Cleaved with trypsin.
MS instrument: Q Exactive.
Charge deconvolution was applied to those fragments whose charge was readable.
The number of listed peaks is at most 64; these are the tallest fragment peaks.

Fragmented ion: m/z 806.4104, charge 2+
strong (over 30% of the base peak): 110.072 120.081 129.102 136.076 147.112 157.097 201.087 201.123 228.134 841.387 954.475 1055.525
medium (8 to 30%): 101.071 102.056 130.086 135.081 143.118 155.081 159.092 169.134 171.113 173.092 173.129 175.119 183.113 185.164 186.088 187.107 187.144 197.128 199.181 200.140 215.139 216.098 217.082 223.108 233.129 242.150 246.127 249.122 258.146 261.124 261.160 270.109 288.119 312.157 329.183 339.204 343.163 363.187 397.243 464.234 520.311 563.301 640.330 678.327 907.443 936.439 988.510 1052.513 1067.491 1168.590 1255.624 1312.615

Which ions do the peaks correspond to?
| m/z | ion |
|---|---|
| 129.102 | a2 |
| 136.076 | imm Y |
| 1055.525 | y9 |
| 841.387 | y7 |
| 147.112 | y1 |
| 228.134 | b3 |
| 157.097 | b2 |
| 954.475 | y8 |
| 201.087 | int. AE |
| 201.123 | int. SL |
| 102.056 | imm E |
| 130.086 | y1-NH3 |
| 563.301 | y5 |
| 1255.624 | y11 |
| 215.139 | int. LT |
| 464.234 | y4 |
| 200.140 | a3 |
| 173.129 | int. SL-CO |
| 363.187 | y3 |
| 183.113 | int. SL-H2O |
| 197.128 | int. LT-H2O |
| 640.330 | b7-H2O |
| 187.144 | int. LT-CO |
| 1168.590 | y10 |
| 258.146 | y2-H2O |
| 288.119 | int. AES |
| 143.118 | int. VA-CO |
| 678.327 | y6 |
| 217.082 | int. ES |
| 270.109 | int. AES-H2O |
| 171.113 | int. VA |
| 173.092 | int. AE-CO |

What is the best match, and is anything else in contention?
GVAESLTIYDVTSEK
How sure: 99%